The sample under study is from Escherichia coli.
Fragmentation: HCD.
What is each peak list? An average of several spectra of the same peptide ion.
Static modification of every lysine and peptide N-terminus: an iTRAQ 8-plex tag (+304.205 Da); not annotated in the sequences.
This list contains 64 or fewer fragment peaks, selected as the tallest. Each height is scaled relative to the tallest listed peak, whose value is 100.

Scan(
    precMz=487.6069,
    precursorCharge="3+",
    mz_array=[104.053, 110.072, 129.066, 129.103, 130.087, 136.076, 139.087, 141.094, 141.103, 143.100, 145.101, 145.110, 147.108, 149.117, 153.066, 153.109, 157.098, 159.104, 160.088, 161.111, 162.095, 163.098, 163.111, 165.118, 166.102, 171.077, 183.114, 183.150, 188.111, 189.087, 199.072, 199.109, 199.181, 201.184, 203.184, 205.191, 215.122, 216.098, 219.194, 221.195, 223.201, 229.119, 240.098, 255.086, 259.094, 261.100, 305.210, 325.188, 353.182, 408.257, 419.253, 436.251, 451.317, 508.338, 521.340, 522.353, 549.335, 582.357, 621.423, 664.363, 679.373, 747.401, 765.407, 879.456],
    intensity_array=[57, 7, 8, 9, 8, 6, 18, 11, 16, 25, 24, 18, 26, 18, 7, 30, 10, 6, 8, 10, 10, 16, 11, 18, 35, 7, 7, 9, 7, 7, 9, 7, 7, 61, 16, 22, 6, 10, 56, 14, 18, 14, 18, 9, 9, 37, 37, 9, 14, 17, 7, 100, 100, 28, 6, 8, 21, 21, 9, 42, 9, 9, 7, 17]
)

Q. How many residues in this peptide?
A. A total of 7 residues.

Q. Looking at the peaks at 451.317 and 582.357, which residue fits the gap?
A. Here the gap is 131.040, a match for methionine (M) with its residue mass of 131.040.

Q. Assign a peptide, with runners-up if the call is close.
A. MLDTNMK, high

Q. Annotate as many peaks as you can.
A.
104.05 immonium M
305.21 whole tag
408.26 a1
436.25 b1
451.32 y1
521.34 a2
549.34 b2
582.36 y2
664.36 b3
679.37 y3-NH3
747.40 b4-H2O
765.41 b4
879.46 b5

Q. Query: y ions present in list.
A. y1 and y2.

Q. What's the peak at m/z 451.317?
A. m/z: 451.317 | Ion: y1 | Description: the last residue (K), charge 1+